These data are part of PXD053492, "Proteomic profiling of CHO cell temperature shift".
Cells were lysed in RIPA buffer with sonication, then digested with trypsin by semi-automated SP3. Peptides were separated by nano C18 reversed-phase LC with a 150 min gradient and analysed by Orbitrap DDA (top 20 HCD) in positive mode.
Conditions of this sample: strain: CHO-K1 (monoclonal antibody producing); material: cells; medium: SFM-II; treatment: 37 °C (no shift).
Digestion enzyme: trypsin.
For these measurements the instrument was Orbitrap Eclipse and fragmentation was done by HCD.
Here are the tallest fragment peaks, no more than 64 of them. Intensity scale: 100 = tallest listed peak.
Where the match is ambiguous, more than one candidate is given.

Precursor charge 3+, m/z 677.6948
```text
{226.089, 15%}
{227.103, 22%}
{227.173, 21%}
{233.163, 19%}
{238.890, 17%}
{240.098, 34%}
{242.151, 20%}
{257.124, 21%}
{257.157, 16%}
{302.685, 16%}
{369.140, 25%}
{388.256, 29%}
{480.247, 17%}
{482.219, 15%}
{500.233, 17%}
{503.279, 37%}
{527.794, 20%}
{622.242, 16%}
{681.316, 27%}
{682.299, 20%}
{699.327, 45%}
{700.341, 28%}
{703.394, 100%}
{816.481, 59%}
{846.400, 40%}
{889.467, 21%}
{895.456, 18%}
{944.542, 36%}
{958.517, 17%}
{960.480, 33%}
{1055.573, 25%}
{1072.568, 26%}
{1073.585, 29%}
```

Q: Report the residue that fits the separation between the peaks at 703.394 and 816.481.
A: A difference of 113.087 is observed; it matches leucine or isoleucine (L/I), residue mass 113.084.

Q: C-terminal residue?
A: Lysine, K.

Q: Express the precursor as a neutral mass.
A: The expression (m/z − 1.00728) × 3 evaluates to 2030.063 Da.

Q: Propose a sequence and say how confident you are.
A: EQELQAFIQQLSIDLQK
Reliability: secure

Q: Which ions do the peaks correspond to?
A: 703.394 [y6]; 816.481 [y7]; 699.327 [b6]; 846.400 [b7]; 503.279 [y4]; 944.542 [y8]; 240.098 [b2-H2O]; 388.256 [y3]; 681.316 [b6-H2O]; 369.140 [b3-H2O]; 1055.573 [y9-NH3]; 257.124 [internal QQ]; 242.151 [internal LQ]; 527.794 [y9-H2O 2+]; 682.299 [b6-NH3]; 500.233 [b4]; 482.219 [b4-H2O]

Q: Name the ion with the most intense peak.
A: m/z 703.394 is assigned as y6, that is, the last 6 residues (SIDLQK), charge 1+.

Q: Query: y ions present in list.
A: y3, y4, y6, y7 and y8.

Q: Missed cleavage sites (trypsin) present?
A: There are none.

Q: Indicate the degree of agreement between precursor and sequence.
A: Taking 677.6967 as the calculated m/z, the error equals -2.9 ppm.